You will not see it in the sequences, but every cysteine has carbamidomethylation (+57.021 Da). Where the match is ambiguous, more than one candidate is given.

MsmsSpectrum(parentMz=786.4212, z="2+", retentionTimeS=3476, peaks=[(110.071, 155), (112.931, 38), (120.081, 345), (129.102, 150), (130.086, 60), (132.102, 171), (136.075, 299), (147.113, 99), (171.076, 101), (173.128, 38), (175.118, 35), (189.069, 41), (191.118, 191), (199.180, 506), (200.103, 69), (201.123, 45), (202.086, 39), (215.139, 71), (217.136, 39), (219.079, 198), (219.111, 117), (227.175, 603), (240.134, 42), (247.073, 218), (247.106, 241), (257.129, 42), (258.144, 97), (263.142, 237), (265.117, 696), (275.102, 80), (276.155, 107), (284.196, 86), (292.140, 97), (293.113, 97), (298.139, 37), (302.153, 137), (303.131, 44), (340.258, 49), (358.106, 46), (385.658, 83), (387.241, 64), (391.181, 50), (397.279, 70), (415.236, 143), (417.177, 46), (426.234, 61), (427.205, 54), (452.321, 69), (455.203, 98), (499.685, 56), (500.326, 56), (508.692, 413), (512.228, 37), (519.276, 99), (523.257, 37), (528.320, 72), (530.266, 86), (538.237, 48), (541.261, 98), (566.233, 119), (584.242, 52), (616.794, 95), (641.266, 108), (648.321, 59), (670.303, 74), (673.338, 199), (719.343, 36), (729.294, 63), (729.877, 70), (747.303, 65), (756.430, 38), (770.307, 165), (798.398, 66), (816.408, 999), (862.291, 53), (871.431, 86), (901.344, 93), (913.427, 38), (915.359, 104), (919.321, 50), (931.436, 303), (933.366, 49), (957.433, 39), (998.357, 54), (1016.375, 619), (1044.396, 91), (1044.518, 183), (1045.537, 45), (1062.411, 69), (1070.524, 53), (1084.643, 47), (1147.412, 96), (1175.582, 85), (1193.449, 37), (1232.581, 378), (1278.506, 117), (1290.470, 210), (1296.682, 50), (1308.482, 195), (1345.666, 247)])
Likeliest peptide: ILLGMLDPAEKDEK (high)
Theoretical neutral mass: 1570.8276 Da
Bond coverage: 12 of 13
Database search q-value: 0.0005
Protein: Peroxiredoxin-6 (PRDX6, P30041)
Residues: 112-125
Organism: Homo sapiens
Precursor neutral mass: 1570.828 Da
Termini: one end was not made by the enzyme
Fragment assignments: 129.102 [y1-H2O+], 130.086 [y1-NH3+], 147.113 [y1+], 199.180 [a2+], 227.175 [b2+], 258.144 [y2-H2O+], 276.155 [y2+], 284.196 [int LLG], 298.139 [int PAE], 302.153 [int LGM], 340.258 [b3+], 391.181 [y3+], 397.279 [b4+], 415.236 [int LLGM], 417.177 [int GMLD], 426.234 [int PAEK], 500.326 [a5+], 519.276 [y4+], 528.320 [b5+], 541.261 [int PAEKD], 616.794 [y11++], 648.321 [y5+], 670.303 [int PAEKDE], 673.338 [y12++], 729.877 [y13++], 756.430 [b7+], 798.398 [y7-H2O+], 816.408 [y7+], 913.427 [y8-H2O+], 931.436 [y8+], 1044.518 [y9+], 1232.581 [y11+], 1296.682 [b12+], 1345.666 [y12+]

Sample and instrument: The sample was sourced from Homo sapiens. Sample conditions: material: healthy skin; clinical group: healthy volunteer. The digestion used trypsin. Spectra were recorded on Q Exactive using HCD fragmentation.